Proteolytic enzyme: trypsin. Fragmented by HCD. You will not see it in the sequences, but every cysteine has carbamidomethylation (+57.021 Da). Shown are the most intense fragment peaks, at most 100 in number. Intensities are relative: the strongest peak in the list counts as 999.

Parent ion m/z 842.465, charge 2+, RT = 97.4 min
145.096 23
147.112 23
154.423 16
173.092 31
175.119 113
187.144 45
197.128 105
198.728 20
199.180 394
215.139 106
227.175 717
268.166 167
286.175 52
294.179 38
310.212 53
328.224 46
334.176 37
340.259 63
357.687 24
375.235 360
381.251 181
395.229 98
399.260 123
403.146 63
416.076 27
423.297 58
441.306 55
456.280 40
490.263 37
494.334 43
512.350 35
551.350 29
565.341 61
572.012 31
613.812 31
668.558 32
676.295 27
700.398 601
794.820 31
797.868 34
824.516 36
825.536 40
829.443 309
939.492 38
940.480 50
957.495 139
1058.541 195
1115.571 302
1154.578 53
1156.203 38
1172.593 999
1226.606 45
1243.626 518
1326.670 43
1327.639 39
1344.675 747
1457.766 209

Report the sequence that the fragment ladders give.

Neutral mass 1682.915 Da (precursor m/z 842.465, 2+).

Start at 19.018 (water plus a proton) and follow the y series from the C-terminus:
y1 175.119: +156.101 = R
y3 375.235: +200.116 = a gap (could be L/I + S, or T + V, in either order)
y4 490.263: +115.028 = D
y6 700.398: +210.135 = a gap (could be L/I + P, in either order)
y7 829.443: +129.045 = E
y8 957.495: +128.052 = Q
y9 1058.541: +101.046 = T
y10 1115.571: +57.030 = G
y11 1172.593: +57.022 = G
y12 1243.626: +71.033 = A
y13 1344.675: +101.049 = T
y14 1457.766: +113.091 = L/I
From the final y ion to the full peptide (MH+): 226.16 = maybe L/I + L/I

Starting from a proton (1.007), the b series reads from the N-terminus:
b2 227.175: +226.168 = maybe L/I + L/I
b3 340.259: +113.084 = L/I
b4 441.306: +101.047 = T
b5 512.350: +71.044 = A

Partial sequence: [gap 226.168]LTAGGTQE[gap 210.135]D[gap 200.116]R. L is written for L/I.

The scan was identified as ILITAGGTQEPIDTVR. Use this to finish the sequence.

226.168: IL, 226.168 by calculation
210.135: PI, 210.137 by calculation
200.116: TV, 200.116 by calculation
Its calculated mass is 1682.920 Da, and the precursor gives 1682.915.

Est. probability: 99%
Peak identities: 1172.593: y11, 1344.675: y13, 227.175: b2, 700.398: y6, 1243.626: y12, 199.180: a2, 375.235: y3, 829.443: y7, 1115.571: y10, 1457.766: y14, 1058.541: y9, 268.166: int(ITA-H2O), 957.495: y8, 399.260: int(LITA), 175.119: y1, 215.139: int(IT), 197.128: int(IT-H2O), 340.259: b3, 423.297: b4-H2O, 441.306: b4, 310.212: int(LIT-H2O), 1154.578: y11-H2O, 286.175: int(ITA), 940.480: y8-NH3, 328.224: int(LIT), 187.144: int(IT-CO), 1226.606: y12-NH3, 494.334: b5-H2O, 1326.670: y13-H2O, 1327.639: y13-NH3, 939.492: y8-H2O, 490.263: y4, 512.350: b5, 173.092: int(TA), 551.350: b6-H2O, 145.096: int(TA-CO)